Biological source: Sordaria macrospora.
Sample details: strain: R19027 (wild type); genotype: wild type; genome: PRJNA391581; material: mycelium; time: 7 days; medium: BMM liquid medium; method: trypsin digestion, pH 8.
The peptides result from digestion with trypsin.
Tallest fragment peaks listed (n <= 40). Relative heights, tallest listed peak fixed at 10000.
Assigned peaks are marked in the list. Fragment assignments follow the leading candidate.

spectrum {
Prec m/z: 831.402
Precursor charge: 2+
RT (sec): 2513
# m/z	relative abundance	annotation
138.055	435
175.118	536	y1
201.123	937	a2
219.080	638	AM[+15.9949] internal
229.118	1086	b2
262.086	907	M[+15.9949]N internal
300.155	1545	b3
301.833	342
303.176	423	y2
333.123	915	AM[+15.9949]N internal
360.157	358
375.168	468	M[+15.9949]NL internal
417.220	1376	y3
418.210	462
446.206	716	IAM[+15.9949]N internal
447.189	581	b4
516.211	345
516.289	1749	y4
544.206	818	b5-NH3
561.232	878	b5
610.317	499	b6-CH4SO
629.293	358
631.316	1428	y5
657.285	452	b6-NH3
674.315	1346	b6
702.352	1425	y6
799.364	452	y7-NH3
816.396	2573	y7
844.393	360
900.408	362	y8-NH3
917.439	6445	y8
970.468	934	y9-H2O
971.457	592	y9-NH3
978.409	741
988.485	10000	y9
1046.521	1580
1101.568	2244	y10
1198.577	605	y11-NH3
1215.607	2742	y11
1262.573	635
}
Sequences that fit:
* DIAM[+15.9949]NLATNADVNQR: 99%
Modifications: oxidation on M4 | Calculated monoisotopic mass: 1660.7839 Da | Share of listed intensity explained: 89% | Bond coverage: 13 of 14 | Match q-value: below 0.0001 | From protein: Importin N-terminal domain-containing protein (SMACR_03371, A0A8S8ZXC8) | Location: 123-137